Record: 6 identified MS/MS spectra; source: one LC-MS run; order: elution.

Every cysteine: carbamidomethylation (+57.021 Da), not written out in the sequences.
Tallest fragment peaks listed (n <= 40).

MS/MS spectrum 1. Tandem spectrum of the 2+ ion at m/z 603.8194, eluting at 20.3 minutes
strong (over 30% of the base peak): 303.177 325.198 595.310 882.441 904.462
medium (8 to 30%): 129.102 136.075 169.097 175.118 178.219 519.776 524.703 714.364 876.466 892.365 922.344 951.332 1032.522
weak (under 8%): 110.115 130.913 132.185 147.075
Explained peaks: 175.118 is y1 +R, 303.177 is y2 +Q, 882.441 is y9, 519.776 is y10++ +R, 169.097 is b2 +AP, 325.198 is b3 +R, 904.462 is b10, 1032.522 is b11 +Q, 876.466 is a10, 595.310 is precursor-NH3++
Match: APRPAPGGAEQR
Posterior probability: 90%
Cleavages seen: 4 of 11
Protein match: Endonuclease domain-containing 1 protein (ENDOD1, O94919)

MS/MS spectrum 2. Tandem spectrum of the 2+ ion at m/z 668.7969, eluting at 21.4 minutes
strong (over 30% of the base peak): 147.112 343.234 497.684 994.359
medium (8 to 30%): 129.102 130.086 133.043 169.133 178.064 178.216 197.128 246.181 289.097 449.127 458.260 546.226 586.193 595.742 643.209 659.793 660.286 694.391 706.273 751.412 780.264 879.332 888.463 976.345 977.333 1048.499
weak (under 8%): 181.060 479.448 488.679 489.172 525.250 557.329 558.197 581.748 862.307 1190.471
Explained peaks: 147.112 is y1 +K, 246.181 is y2 +V, 343.234 is y3 +P, 458.260 is y4 +D, 557.329 is y5 +V, 694.391 is y6 +H, 751.412 is y7 +G, 888.463 is y8 +H, 1048.499 is y9 +C, 289.097 is b2 +CQ, 449.127 is b3 +C, 586.193 is b4 +H, 643.209 is b5 +G, 780.264 is b6 +H, 879.332 is b7 +V, 994.359 is b8 +D, 497.684 is b8++, 1190.471 is b10 +PV, 595.742 is b10++, 129.102 is y1-H2O, 130.086 is y1-NH3, 862.307 is b7-NH3, 976.345 is b8-H2O, 977.333 is b8-NH3, 488.679 is b8-H2O++, 489.172 is b8-NH3++, 133.043 is a1, 659.793 is precursor-H2O++, 660.286 is precursor-NH3++, 169.133 is int(PV-CO), 197.128 is int(PV)
Match: CQCHGHVDPVK
Posterior probability: 99%
Cleavages seen: 9 of 10
Protein match: Multiple epidermal growth factor-like domains protein 9 (MEGF9, Q9H1U4)

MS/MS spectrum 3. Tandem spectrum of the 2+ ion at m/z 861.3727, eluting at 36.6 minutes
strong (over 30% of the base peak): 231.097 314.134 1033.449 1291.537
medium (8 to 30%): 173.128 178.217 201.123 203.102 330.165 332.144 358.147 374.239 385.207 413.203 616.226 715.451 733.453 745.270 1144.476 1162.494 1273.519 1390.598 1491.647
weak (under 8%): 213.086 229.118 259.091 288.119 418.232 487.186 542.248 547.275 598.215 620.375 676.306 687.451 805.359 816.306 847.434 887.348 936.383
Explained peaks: 418.232 is y4, 547.275 is y5 +E, 676.306 is y6 +E, 805.359 is y7 +E, 936.383 is y8 +M, 1033.449 is y9 +P, 1162.494 is y10 +E, 1291.537 is y11 +E, 1390.598 is y12 +V, 1491.647 is y13 +T, 231.097 is b2 +TE, 332.144 is b3 +T, 201.123 is y2-NH3, 1144.476 is y10-H2O, 1273.519 is y11-H2O, 213.086 is b2-H2O, 314.134 is b3-H2O, 413.203 is b4-H2O, 542.248 is b5-H2O, 203.102 is a2, 229.118 is int(VE), 259.091 is int(EE), 330.165 is int(ETV), 487.186 is int(EEPM), 616.226 is int(PMEEE), 745.270 is int(PMEEEE)
Match: TETVEEPMEEEEAAK
Posterior probability: 99%
Cleavages seen: 10 of 14
Protein match: Endoplasmin (HSP90B1, P14625)

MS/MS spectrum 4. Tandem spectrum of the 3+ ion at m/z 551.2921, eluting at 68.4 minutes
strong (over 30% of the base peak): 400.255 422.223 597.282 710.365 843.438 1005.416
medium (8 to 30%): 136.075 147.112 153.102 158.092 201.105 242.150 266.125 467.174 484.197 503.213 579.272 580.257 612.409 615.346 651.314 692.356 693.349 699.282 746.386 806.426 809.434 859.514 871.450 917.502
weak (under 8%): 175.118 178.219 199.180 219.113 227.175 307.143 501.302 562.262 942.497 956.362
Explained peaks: 147.112 is y1 +K, 400.255 is y4 +PGV, 501.302 is y5 +T, 615.346 is y6 +N, 746.386 is y7 +M, 843.438 is y8 +P, 422.223 is y8++, 266.125 is b2 +QH, 484.197 is b4 +SM, 597.282 is b5 +I, 710.365 is b6 +L, 809.434 is b7 +V, 242.150 is y5-H2O++, 467.174 is b4-NH3, 579.272 is b5-H2O, 580.257 is b5-NH3, 692.356 is b6-H2O, 199.180 is int(IL-CO), 227.175 is int(IL)
Match: QHSMILVPMNTPGVK
Posterior probability: 99%
Cleavages seen: 10 of 14
Protein match: Acyl-CoA dehydrogenase family member 11 (ACAD11, Q709F0)

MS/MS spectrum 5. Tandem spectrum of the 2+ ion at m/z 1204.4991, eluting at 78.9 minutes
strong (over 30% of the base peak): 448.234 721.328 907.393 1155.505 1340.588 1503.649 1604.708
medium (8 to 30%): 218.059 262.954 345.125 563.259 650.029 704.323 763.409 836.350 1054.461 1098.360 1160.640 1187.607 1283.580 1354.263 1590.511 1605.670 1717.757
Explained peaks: 448.234 is y3 +LCR, 563.259 is y4 +D, 721.328 is y6 +GT, 836.350 is y7 +D, 907.393 is y8 +A, 1054.461 is y9 +F, 1155.505 is y10 +T, 1340.588 is y12 +GQ, 1503.649 is y13 +Y, 1604.708 is y14 +T, 218.059 is b2 +GC, 345.125 is int(PSC)
Match: GCEPSCLTYGQTFADGTDLCR
Posterior probability: 99%
Cleavages seen: 11 of 20
Protein match: Retbindin (RTBDN, Q9BSG5)

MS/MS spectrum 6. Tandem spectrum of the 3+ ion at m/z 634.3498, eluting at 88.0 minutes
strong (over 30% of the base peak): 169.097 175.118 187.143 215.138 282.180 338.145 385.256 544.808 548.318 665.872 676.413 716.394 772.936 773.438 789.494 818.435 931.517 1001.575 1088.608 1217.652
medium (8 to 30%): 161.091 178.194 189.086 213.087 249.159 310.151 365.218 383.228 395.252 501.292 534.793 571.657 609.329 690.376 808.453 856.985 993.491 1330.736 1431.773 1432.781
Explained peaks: 175.118 is y1 +R, 385.256 is y3 +PL, 548.318 is y4 +Y, 676.413 is y5 +K, 789.494 is y6 +I, 395.252 is y6++, 1001.575 is y8 +PD, 501.292 is y8++, 1088.608 is y9 +S, 544.808 is y9++, 1217.652 is y10 +E, 609.329 is y10++, 1330.736 is y11 +L, 665.872 is y11++, 1431.773 is y12 +T, 716.394 is y12++, 772.936 is y13++ +I, 808.453 is y14++ +A, 856.985 is y15++ +P, 571.657 is y15+++, 189.086 is b2 +ST, 161.091 is a2, 169.097 is int(PA), 187.143 is int(IT-CO), 213.087 is int(PD), 215.138 is int(IT), 282.180 is int(PAI), 383.228 is int(TPAI), 773.438 is y13++ M+1, 1432.781 is y12 M+1
Match: STPAITLESPDIKYPLR
Posterior probability: 99%
Cleavages seen: 13 of 16
Protein match: NADH-cytochrome b5 reductase 3 (CYB5R3, P00387)

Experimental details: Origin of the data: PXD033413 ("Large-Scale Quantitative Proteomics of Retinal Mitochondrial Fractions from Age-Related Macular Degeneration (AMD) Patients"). Taxon: Homo sapiens. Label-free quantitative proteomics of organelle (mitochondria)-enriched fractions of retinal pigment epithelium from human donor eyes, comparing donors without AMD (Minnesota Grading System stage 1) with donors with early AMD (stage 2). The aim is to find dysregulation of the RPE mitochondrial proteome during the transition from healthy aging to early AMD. Sample details: material: retinal pigment epithelium, organelle-enriched fraction; clinical group: early AMD (Minnesota Grading System stage 2). The sample was digested using trypsin. The instrument was Orbitrap Fusion Lumos.